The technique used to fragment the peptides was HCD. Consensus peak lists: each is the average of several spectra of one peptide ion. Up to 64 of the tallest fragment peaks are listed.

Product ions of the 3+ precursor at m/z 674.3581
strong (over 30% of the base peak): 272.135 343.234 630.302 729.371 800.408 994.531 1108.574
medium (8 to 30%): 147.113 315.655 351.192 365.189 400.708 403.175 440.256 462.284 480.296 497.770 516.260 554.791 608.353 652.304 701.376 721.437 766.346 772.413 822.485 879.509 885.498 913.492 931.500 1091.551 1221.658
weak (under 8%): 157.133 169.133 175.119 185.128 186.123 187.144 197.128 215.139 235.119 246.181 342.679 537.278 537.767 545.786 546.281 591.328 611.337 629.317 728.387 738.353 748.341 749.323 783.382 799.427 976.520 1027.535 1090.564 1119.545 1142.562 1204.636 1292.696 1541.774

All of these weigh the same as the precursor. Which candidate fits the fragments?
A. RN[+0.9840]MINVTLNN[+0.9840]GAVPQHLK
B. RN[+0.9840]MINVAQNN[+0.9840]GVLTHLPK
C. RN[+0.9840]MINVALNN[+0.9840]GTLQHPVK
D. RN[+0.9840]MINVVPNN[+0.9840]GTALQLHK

Answer: C (RN[+0.9840]MINVALNN[+0.9840]GTLQHPVK). b and y ions matched: 10 for A, 13 for B, 29 for C and 9 for D.

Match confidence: confident, 99%
Marked peaks:
147.113: y1
246.181: y2
343.234: y3
480.296: y4
608.353: y5
721.437: y6
822.485: y7
879.509: y8
440.256: y8^2
994.531: y9
497.770: y9^2
1108.574: y10
554.791: y10^2
1221.658: y11
611.337: y11^2
1292.696: y12
272.135: b2
403.175: b3
516.260: b4
630.302: b5
315.655: b5^2
729.371: b6
365.189: b6^2
800.408: b7
400.708: b7^2
913.492: b8
1027.535: b9
1142.562: b10
1541.774: b14
462.284: y4-H2O
591.328: y5-NH3
976.520: y9-H2O
1090.564: y10-H2O
1091.551: y10-NH3
545.786: y10-H2O^2
546.281: y10-NH3^2
1204.636: y11-NH3
783.382: b7-NH3
701.376: a6
772.413: a7
885.498: a8
157.133: int AL-CO
169.133: int PV-CO
185.128: int AL
187.144: int TL-CO
197.128: int PV
215.139: int TL
235.119: int HP